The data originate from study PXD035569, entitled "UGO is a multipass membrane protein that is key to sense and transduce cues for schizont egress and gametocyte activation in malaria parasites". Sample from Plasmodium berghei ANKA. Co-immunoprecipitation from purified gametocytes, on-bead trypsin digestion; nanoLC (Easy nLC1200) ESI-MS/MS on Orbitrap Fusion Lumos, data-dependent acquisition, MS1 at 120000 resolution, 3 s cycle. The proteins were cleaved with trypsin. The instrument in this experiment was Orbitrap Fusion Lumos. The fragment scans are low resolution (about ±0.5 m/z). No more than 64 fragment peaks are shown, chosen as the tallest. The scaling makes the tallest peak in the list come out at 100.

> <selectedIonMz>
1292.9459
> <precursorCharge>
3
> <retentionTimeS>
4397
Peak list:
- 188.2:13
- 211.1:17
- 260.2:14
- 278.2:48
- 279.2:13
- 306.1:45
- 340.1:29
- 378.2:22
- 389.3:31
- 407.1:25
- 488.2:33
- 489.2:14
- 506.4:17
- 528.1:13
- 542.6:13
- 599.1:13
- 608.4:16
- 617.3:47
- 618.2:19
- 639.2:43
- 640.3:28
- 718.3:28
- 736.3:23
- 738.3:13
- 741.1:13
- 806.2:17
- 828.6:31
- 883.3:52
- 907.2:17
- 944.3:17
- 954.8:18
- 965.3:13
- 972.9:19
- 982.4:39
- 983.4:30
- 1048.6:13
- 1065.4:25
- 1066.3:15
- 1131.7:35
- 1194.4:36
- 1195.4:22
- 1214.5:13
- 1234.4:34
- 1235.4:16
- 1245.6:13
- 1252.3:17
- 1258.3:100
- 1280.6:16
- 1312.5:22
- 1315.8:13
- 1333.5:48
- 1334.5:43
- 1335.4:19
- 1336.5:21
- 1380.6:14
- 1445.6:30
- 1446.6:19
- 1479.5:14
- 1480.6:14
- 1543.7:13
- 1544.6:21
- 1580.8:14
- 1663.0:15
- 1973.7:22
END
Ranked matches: {"QPGSTVHGRLETTHGQTGDTTRHGHSGYGQSTQTGSR": "very low, 30%", "SSC[Carbamidomethyl]IKMVLSGEGSDEIFGGYLYFHKAPNAEEFHR at M+1": "very low, 20%", "anything else": "low, 50%"}
Observed mass: 3875.816 Da
What each peak is (first sequence):
ion	m/z
y7-H2O	718.3
y7	736.3
b12-H2O	1245.6
y28(2+)	1479.5